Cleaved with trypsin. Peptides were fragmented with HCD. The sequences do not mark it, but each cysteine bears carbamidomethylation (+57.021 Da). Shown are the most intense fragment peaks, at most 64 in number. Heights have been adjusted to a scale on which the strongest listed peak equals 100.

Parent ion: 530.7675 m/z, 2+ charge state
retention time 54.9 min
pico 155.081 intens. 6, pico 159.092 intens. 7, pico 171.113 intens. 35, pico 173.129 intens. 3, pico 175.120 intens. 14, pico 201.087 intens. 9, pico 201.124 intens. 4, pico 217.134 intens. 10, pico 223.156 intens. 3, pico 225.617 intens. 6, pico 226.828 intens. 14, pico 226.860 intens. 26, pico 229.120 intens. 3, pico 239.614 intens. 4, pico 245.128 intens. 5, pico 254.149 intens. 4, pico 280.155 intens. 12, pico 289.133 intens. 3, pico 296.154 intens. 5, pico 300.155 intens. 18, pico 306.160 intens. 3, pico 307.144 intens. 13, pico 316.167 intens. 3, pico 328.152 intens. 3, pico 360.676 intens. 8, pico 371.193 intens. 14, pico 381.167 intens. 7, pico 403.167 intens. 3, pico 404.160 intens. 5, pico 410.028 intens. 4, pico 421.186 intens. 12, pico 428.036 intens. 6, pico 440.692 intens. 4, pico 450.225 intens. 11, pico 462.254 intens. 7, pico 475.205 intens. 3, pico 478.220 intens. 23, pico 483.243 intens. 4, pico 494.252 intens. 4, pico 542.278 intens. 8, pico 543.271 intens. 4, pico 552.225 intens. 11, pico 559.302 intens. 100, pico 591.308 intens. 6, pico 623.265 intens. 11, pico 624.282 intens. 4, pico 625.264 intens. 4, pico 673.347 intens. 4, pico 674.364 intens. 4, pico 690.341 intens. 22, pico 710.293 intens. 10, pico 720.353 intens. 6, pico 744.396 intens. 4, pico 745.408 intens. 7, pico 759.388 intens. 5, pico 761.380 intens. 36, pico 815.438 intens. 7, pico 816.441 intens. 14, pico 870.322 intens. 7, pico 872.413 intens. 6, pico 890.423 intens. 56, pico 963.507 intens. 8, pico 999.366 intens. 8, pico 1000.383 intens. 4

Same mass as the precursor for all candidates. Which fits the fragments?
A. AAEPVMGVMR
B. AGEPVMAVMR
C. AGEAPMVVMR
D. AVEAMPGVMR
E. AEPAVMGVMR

The peptide is AVEAMPGVMR (D).

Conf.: secure, 99%
Interpreted peaks: 155.081 (internal PG); 171.113 (b2); 175.120 (y1); 201.087 (internal EA); 201.124 (internal VE-CO); 229.120 (internal VE); 254.149 (internal PGV); 280.155 (y5++); 289.133 (y2-NH3); 300.155 (b3); 306.160 (y2); 371.193 (b4); 462.254 (y4); 542.278 (y5-NH3); 559.302 (y5); 690.341 (y6); 761.380 (y7); 872.413 (y8-H2O); 890.423 (y8)